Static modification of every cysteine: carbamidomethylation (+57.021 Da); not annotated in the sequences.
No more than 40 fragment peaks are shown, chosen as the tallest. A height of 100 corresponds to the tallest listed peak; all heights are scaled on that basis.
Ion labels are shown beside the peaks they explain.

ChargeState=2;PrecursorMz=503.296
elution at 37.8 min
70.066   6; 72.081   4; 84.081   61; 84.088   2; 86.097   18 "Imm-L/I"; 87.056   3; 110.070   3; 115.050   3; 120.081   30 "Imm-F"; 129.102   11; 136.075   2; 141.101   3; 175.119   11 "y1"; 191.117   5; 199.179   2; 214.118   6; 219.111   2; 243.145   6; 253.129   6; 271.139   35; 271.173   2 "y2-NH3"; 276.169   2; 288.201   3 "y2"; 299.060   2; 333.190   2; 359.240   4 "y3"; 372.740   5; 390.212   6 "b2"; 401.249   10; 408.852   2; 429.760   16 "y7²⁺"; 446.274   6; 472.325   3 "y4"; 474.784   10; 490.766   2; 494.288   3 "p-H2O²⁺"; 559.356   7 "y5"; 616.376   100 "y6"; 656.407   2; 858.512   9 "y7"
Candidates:
* FK(gg)GSLALR: high, 99%
Mods: a diglycine remnant of ubiquitin on K2; Elemental formula: C45H76N14O12; Calculated monoisotopic mass: 1004.5767 Da; Intensity explained: 51%; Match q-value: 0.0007; From protein: Transforming growth factor beta activator LRRC33 (Nrros, Q8BMT4); Residues: 554-561; Species: Mus musculus; Observed mass: 1004.577 Da; Order not shown by the fragments: none

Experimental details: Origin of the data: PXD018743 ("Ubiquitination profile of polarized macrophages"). Organism of origin: Mus musculus. Sample details: material: macrophages; treatment: vehicle (PBS); extract: K-ε-GG ubiquitin remnant peptide enrichment. The digest was prepared with trypsin. Acquired on Q Exactive with HCD.